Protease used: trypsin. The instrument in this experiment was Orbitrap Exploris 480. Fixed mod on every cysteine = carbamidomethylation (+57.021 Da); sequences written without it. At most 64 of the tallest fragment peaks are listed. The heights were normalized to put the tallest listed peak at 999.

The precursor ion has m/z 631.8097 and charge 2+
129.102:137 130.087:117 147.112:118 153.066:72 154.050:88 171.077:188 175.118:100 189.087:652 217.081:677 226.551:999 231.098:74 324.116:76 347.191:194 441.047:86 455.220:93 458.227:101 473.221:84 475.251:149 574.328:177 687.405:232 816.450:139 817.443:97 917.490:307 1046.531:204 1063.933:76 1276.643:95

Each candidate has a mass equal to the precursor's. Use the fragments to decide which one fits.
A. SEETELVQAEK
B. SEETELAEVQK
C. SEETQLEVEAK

The answer is SEETELVQAEK, option A. Matched b and y ions stand at 9 for A, 7 for B and 6 for C.

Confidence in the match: 0.99
Peak annotations: 147.112 y1, 347.191 y3, 475.251 y4, 574.328 y5, 687.405 y6, 816.450 y7, 917.490 y8, 1046.531 y9, 217.081 b2, 129.102 y1-18, 130.087 y1-17, 458.227 y4-17, 189.087 a2, 231.098 ET internal, 473.221 ETEL internal